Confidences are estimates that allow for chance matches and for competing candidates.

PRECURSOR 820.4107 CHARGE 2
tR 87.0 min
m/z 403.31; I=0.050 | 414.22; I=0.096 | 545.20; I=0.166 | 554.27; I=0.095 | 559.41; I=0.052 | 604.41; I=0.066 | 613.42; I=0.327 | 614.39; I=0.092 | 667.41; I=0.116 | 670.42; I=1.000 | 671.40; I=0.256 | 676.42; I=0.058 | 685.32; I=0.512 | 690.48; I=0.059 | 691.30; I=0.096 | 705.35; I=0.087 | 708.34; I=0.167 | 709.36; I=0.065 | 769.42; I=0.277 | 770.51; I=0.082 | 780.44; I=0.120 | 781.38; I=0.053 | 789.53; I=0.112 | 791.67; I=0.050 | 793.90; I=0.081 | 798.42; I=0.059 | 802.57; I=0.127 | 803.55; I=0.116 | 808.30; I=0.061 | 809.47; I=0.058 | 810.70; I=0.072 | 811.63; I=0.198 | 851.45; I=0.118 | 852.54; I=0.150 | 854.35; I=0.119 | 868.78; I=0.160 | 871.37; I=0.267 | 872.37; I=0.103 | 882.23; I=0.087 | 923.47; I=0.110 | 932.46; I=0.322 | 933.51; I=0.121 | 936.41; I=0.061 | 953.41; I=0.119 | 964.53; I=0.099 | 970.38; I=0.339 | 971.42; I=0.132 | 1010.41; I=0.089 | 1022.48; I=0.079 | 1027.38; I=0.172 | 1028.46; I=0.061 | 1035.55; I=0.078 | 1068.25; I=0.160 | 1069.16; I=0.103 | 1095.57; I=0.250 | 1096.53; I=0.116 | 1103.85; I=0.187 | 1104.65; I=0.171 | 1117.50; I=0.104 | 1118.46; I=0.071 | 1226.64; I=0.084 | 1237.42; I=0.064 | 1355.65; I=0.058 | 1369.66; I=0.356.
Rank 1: (+57.02)-LNEMYYVGPIQQK
Certainty: 0.70
Observed mass: 1638.807 Da
Peak assignments: 403.31 (y3), 613.42 (y5), 670.42 (y6), 769.42 (y7), 932.46 (y8), 1095.57 (y9), 1226.64 (y10), 1355.65 (y11), 414.22 (b3), 545.20 (b4), 708.34 (b5), 871.37 (b6), 970.38 (b7), 1027.38 (b8), 1237.42 (b10), 691.30 (b5-NH3), 854.35 (b6-NH3), 953.41 (b7-NH3), 1010.41 (b8-NH3), 811.63 (p-H2O^2), 614.39 (y5 13C), 671.40 (y6 13C), 709.36 (b5 13C), 770.51 (y7 13C), 872.37 (b6 13C), 933.51 (y8 13C), 971.42 (b7 13C), 1028.46 (b8 13C), 1096.53 (y9 13C)

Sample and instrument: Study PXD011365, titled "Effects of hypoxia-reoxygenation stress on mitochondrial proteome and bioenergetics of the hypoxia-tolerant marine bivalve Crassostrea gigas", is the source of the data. Sample origin: Magallana gigas. Sample conditions: material: gill mitochondria; extract: phosphoprotein-enriched mitochondrial proteins. Proteins were cut into peptides with trypsin. Fragmentation: CID. Fragments were measured at unit resolution, so match them within 0.5 m/z.